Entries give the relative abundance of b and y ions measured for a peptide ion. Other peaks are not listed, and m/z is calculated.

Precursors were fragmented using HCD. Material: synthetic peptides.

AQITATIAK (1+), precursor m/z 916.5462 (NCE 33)
147.113 100 y1
200.103 999 b2
218.150 290 y2
313.187 509 b3
331.234 290 y3
414.235 410 b4
432.282 569 y4
485.272 260 b5
503.319 420 y5
586.320 480 b6
604.366 460 y6
699.404 120 b7
717.451 200 y7
770.441 60 b8
845.509 30 y8

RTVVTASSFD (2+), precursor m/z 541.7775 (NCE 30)
134.045 120 y1
279.174 30 b5^2+
281.113 639 y2
314.692 110 b6^2+
357.224 40 b3
358.208 40 b7^2+
368.145 60 y3
455.177 40 y4
456.293 220 b4
526.214 10 y5
557.341 220 b5
627.262 20 y6
628.378 330 b6
715.410 300 b7
802.442 999 b8
949.510 80 b9

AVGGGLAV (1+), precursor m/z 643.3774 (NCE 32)
118.086 50 y1
171.113 220 b2
189.123 360 y2
228.134 350 b3
285.156 869 b4
302.207 80 y3
342.177 519 b5
359.229 30 y4
455.261 999 b6
473.272 140 y6
526.298 480 b7
572.340 50 y7

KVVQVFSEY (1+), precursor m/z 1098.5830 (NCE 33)
182.081 30 y1
228.171 130 b2
311.124 80 y2
327.239 340 b3
398.156 100 y3
455.298 410 b4
545.224 130 y4
554.366 999 b5
644.293 50 y5
701.434 559 b6
772.351 80 y6
788.466 240 b7
917.509 360 b8

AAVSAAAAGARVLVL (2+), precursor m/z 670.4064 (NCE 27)
132.102 70 y1
143.081 150 b2
231.170 559 y2
242.150 310 b3
329.182 260 b4
344.254 50 y3
400.219 330 b5
443.323 10 y4
449.249 779 b11^2+
471.256 400 b6
498.783 470 b12^2+
542.293 340 b7
555.325 200 b13^2+
599.424 150 y5
604.859 60 b14^2+
613.330 180 b8
670.352 100 b9
670.461 170 y6
727.482 999 y7
741.389 30 b10
798.520 809 y8
869.557 789 y9
897.490 180 b11
940.594 729 y10
996.559 460 b12
1011.631 230 y11
1098.663 410 y12
1109.643 649 b13
1197.731 30 y13
1208.711 50 b14

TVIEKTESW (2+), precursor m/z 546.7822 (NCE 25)
201.123 699 b2
205.097 120 y1
292.129 90 y2
314.207 60 b3
443.250 20 b4
446.724 260 y7^2+
496.258 20 y8^2+
522.219 20 y4
650.314 130 y5
779.357 260 y6
801.435 30 b7
888.467 50 b8
892.441 999 y7
991.509 10 y8

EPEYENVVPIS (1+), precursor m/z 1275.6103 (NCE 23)
316.187 50 y3
415.255 30 y4
519.209 40 b4
648.251 40 b5
762.294 40 b6
861.362 290 b7
960.431 999 b8
1057.484 20 b9
1170.568 130 b10

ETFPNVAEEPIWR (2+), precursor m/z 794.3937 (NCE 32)
175.119 110 y1
231.098 100 b2
361.198 60 y2
378.166 10 b3
474.282 10 y3
571.335 490 y4
605.814 300 y10^2+
679.349 70 y11^2+
688.330 20 b6
700.378 270 y5
829.420 390 y6
900.457 999 y7
999.526 330 y8
1113.569 270 y9
1210.621 709 y10
1357.690 40 y11